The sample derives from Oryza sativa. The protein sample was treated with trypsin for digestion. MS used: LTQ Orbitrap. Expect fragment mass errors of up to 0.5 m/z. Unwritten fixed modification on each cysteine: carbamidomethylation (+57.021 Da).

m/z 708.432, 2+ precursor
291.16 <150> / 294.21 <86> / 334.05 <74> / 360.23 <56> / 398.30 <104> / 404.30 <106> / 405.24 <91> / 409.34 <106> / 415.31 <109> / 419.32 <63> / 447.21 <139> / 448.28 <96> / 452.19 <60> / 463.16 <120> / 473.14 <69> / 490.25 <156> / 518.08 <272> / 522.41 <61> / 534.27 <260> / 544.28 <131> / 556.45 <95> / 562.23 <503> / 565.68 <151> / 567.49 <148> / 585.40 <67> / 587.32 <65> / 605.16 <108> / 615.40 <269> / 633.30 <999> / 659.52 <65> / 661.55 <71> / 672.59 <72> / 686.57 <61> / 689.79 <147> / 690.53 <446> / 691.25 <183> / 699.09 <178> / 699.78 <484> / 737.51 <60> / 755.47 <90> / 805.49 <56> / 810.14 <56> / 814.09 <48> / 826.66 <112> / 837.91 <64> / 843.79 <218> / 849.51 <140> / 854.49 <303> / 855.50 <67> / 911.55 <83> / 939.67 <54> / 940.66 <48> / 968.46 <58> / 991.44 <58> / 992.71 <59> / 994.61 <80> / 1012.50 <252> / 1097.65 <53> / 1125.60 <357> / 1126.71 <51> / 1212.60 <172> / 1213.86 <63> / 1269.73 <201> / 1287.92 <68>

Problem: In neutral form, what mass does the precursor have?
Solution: Result 1414.849 Da; calc: (m/z − 1.00728) × 2.

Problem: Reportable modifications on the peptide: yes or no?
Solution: Modifications to report: none.

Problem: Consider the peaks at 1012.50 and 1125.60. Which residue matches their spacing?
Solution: The gap comes to 113.10. The residue that fits is leucine or isoleucine (L/I), residue mass 113.08.

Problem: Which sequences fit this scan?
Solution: RIIALSTVGTLSGK (high, 99%)

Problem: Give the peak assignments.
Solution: 291.16 = y3; 404.30 = y4; 562.23 = y6; 849.51 = y9; 567.49 = b5; 755.47 = b7; 854.49 = b8; 911.55 = b9; 1012.50 = b10; 1125.60 = b11; 1212.60 = b12; 1269.73 = b13; 544.28 = y6-H2O; 737.51 = b7-H2O; 994.61 = b10-H2O; 1097.65 = a11; 699.78 = precursor-H2O²⁺; 855.50 = b8 M+1; 1126.71 = b11 M+1

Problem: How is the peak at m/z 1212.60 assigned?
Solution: For m/z 1212.60, the assignment is b12: the first 12 residues (RIIALSTVGTLS), charge 1+.